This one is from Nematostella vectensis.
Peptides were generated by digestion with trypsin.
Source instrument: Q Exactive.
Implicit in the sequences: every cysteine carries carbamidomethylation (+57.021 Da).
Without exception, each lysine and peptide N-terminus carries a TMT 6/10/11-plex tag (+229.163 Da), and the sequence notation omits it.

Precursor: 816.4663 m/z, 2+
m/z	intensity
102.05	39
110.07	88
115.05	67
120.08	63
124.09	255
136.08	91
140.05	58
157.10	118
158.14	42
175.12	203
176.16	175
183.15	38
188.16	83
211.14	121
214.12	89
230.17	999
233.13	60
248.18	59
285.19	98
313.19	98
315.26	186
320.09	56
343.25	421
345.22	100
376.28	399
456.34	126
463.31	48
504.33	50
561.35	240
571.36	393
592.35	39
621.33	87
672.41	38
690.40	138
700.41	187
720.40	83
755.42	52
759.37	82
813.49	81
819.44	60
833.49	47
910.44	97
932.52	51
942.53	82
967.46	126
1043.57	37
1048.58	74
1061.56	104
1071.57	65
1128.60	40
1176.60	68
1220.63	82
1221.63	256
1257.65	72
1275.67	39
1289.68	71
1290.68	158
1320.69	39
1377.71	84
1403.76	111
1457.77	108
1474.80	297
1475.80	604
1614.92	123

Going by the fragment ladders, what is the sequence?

Since the precursor at m/z 816.4663 has charge 2+, its neutral mass is 1630.918 Da.

y series, read from the C-terminus, beginning at water plus a proton (19.018):
y1 376.28: +357.26 = K(+229.16)
y2 504.33: +128.05 = Q
y3 561.35: +57.02 = G
y4 690.40: +129.05 = E
y5 819.44: +129.04 = E
y6 932.52: +113.08 = L/I
y7 1061.56: +129.04 = E
y8 1176.60: +115.04 = D
y9 1289.68: +113.08 = L/I
Spacing between the final y ion and MH+: 342.25 = L/I with the terminal +229.16

The b-ion series, read from the N-terminus, with a start of 1.007 (one proton):
b1 343.25: +342.24 = L/I with the terminal +229.16
b2 456.34: +113.09 = L/I
b3 571.36: +115.02 = D
b4 700.41: +129.05 = E
b5 813.49: +113.08 = L/I
b6 942.53: +129.04 = E
b7 1071.57: +129.04 = E
b8 1128.60: +57.03 = G
How far from the last b ion to MH+ minus water? 485.31 = maybe K(+229.16) + Q; order not shown

Match = LLDELEEGQK, mass (calc.) = 1630.918 Da. Note that the steps do not separate L from I.

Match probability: 0.99
What each peak is: cleaved tag 230.17 | b_1+ 343.25 | y_1+ 376.28 | b_3+ 571.36 | y_3+ 561.35 | b_4+ 700.41 | a_1+ 315.26 | y_4+ 690.40 | b_2+ 456.34 | y_7+ 1061.56 | b_6+ 942.53 | b_5+ 813.49 | y_9+ 1289.68 | y_8+ 1176.60 | b_7+ 1071.57 | y_5+ 819.44 | y_6+ 932.52 | y_2+ 504.33 | b_8+ 1128.60 | immonium E 102.05 | a_4+ 672.41